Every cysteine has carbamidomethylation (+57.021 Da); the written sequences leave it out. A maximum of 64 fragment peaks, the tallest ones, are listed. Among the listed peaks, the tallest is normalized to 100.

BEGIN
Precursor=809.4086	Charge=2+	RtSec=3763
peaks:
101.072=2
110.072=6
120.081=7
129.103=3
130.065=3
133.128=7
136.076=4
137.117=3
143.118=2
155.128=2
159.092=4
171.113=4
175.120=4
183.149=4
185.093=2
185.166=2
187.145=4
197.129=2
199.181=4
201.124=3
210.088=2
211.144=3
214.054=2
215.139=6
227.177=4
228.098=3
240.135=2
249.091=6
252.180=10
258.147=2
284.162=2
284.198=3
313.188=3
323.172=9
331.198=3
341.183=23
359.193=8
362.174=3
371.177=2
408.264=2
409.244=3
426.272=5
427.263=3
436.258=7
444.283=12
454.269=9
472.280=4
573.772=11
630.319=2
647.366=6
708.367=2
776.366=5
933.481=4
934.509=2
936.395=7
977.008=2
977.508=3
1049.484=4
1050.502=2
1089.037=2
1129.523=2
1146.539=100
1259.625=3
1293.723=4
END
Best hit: LGSTIPLCSAQWER, probability 0.99
Modified residues: only the fixed ones
Calculated mass: 1616.7981 Da
Mass error: +2.8 ppm
Explained intensity: 63%
Species: Homo sapiens
Precursor neutral mass: 1616.803 Da
Order not fixed by the main ion series: L1-G2, S9-E13
Ions assigned: {"1146.54": "y9", "341.18": "b4-H2O", "444.28": "a5", "573.77": "y9++", "454.27": "b5-H2O", "359.19": "b4", "936.40": "y7", "215.14": "internal TI", "776.37": "y6", "159.09": "imm. W", "175.12": "y1", "1049.48": "y8", "187.15": "internal TI-CO", "472.28": "b5", "171.11": "b2", "183.15": "internal IP-CO", "1259.63": "y10", "331.20": "a4", "211.14": "internal IP", "101.07": "imm. Q", "258.15": "b3", "371.18": "internal PLC", "1129.52": "y9-NH3", "143.12": "a2", "197.13": "internal TI-H2O", "240.14": "b3-H2O", "630.32": "y10++"}

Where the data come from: The sample originates from Homo sapiens. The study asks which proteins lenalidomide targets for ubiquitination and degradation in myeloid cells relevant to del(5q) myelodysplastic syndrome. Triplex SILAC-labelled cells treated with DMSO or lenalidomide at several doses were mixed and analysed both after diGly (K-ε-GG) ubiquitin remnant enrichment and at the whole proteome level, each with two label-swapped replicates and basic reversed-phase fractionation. Conditions of this sample: extract: whole proteome; method: triplex SILAC (light/medium/heavy), basic reversed-phase fractionation, Q Exactive; silac mix: light DMSO, medium lenalidomide 1 uM, heavy lenalidomide 10 uM; fraction: 12. Precursor fragmentation: HCD.